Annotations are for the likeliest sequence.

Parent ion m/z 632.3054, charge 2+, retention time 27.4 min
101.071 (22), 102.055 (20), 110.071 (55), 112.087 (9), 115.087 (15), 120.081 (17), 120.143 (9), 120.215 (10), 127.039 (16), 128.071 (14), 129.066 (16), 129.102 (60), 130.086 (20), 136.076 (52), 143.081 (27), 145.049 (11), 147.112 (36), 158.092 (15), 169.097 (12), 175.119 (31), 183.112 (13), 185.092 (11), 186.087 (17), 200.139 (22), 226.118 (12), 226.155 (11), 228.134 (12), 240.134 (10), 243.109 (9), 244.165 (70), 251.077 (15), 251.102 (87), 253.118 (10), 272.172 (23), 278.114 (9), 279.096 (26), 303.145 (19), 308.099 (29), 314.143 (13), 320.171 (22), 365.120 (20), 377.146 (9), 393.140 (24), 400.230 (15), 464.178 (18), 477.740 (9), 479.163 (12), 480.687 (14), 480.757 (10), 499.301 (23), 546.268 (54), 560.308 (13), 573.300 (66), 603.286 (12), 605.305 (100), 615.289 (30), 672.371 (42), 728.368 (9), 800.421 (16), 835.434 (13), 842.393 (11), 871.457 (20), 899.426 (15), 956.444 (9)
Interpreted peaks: 147.112 [y1+], 244.165 [y2+], 573.300 [y6+], 672.371 [y7+], 800.421 [y8+], 871.457 [y9+], 279.096 [b2+], 393.140 [b3+], 464.178 [b4+], 129.102 [y1-H2O+], 130.086 [y1-NH3+], 226.155 [y2-H2O+], 251.102 [a2+], 243.109 [int. GGQ], 314.143 [int. NAQ], 101.071 [immonium Q], 136.076 [immonium Y]
What it could be:
  DYNAQVSGGQPK (90%)
PTMs: none
Formula: C53H82N16O20
Monoisotopic mass: 1262.5891 Da
Mass error: +5.6 ppm
Observed mass: 1262.596 Da
Order taken from the database: D1-Y2, S7-Q10

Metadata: The sample derives from Drosophila melanogaster. The digest was prepared with trypsin. MS/MS on Q Exactive, fragmentation by HCD.